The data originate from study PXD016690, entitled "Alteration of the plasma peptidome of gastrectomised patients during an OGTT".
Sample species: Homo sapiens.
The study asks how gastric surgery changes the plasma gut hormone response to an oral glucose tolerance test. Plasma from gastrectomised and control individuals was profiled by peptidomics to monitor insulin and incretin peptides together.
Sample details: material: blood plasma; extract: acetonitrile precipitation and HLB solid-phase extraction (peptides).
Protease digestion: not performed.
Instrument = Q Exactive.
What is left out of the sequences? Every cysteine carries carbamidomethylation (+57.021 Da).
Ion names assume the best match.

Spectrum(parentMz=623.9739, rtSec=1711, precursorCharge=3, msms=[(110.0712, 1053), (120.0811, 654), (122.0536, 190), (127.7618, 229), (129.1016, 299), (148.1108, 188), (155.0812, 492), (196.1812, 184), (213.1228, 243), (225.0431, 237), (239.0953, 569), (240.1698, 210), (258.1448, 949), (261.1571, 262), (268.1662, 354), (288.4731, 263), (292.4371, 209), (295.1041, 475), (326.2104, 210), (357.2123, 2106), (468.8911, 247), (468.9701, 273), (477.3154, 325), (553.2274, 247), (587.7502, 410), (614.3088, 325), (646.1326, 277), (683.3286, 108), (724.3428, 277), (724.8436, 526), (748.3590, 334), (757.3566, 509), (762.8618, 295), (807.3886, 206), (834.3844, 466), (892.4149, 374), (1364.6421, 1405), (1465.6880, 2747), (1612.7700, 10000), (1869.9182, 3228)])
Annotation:
- immonium H, 110.0712
- immonium F, 120.0811
- int PG, 155.0812
- b3, 258.1448
- int IF, 261.1571
- int PGI, 268.1662
- y4, 357.2123
- y14-H2O^2+, 724.3428
- y14-NH3^2+, 724.8436
- b14-H2O^2+, 748.3590
- b14^2+, 757.3566
- b16^2+, 834.3844
- y9, 892.4149
- y13, 1364.6421
- y14, 1465.6880
- y15, 1612.7700
Putative peptide: SGIFTNTKESSSHHPGIA (high)
Modified residues: none
Precursor mass error: -1.0 ppm
Cleavages seen: 6 of 17
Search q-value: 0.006
Source protein: Fibrinogen alpha chain (FGA, P02671)
Taxon: Homo sapiens
Order not fixed by the main ion series: S1-I3, N6-E9, S10-H14, P15-G16, I17-A18